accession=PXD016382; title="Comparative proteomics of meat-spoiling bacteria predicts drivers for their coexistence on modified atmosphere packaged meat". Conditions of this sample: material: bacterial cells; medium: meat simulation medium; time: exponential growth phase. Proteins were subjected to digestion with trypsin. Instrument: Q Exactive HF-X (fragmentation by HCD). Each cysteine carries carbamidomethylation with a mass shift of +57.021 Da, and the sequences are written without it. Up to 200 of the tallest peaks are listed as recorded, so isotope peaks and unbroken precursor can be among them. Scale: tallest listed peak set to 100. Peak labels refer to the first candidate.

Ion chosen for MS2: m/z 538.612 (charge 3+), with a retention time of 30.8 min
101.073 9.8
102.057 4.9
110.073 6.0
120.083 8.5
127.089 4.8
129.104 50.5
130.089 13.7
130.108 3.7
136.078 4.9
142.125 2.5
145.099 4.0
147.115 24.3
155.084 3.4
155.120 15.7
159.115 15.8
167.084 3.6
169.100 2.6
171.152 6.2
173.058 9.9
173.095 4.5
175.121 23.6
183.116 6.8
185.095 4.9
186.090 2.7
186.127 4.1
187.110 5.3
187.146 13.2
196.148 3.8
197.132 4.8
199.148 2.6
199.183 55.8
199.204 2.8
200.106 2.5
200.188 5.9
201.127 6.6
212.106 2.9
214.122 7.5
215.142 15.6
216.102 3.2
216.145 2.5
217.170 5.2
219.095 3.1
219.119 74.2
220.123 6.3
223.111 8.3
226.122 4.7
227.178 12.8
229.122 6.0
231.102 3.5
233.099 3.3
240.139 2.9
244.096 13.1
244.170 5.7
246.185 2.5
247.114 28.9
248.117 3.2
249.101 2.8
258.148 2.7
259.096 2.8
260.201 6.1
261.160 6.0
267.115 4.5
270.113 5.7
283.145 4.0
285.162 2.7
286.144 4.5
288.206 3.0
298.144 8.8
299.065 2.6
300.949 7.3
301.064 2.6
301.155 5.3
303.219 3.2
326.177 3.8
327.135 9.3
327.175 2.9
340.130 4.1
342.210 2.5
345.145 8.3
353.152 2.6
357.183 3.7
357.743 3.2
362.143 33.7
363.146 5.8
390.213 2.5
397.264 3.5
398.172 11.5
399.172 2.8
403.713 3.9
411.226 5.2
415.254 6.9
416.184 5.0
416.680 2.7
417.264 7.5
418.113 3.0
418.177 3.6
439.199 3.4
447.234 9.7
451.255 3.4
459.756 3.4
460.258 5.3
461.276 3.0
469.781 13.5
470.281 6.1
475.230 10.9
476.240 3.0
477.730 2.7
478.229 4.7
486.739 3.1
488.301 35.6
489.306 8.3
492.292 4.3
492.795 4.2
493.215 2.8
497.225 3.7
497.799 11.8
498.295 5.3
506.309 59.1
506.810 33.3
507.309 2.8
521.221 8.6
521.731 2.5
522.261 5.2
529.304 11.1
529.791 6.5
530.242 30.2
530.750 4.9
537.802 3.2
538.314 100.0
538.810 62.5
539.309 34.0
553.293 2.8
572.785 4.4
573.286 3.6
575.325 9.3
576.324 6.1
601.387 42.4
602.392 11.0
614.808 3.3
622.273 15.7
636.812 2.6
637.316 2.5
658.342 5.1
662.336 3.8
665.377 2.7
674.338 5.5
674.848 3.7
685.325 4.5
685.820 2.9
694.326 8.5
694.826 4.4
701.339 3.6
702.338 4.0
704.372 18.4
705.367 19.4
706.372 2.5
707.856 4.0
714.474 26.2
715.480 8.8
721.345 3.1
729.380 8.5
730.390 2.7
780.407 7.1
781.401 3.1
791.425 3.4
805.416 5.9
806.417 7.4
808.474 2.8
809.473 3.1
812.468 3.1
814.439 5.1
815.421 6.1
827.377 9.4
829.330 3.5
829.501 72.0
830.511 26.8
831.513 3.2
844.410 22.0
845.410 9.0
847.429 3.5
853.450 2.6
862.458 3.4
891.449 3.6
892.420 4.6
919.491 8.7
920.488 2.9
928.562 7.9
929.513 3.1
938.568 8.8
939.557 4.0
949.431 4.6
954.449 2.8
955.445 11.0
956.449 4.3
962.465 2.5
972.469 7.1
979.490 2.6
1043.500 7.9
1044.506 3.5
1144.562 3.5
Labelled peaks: 147.115 -> y1 +K; 260.201 -> y2 +I; 397.264 -> y3 +H; 658.342 -> y5 +M[Oxidation]N; 729.380 -> y6 +A; 844.410 -> y7 +N[Deamidated]; 972.469 -> y8 +Q; 486.739 -> y8^2; 1043.500 -> y9 +A; 522.261 -> y9^2; 1144.562 -> y10 +T; 572.785 -> y10^2; 636.812 -> y12^2 +GA; 694.326 -> y13^2 +D; 227.178 -> b2 +II; 342.210 -> b3 +D; 129.104 -> y1-18; 130.089 -> y1-17; 665.377 -> y6-64; 780.407 -> y7-64; 827.377 -> y7-17; 955.445 -> y8-17; 478.229 -> y8-17^2; 685.325 -> y13-18^2; 199.183 -> a2; 101.073 -> imm Q; 110.073 -> imm H; 130.108 -> y1-18 13C; 200.188 -> a2 13C; 573.286 -> y10^2 13C; 637.316 -> y12^2 13C; 694.826 -> y13^2 13C; 845.410 -> y7 13C; 956.449 -> y8-17 13C; 1044.506 -> y9 13C
Assignment: IIDGATAQN[Deamidated]AM[Oxidation]NHIK
Est. probability: 95%
Modified residues: deamidation on N9 and oxidation on M11; Chemical formula: C67H112N20O24S; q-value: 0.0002; Measured neutral mass: 1612.814 Da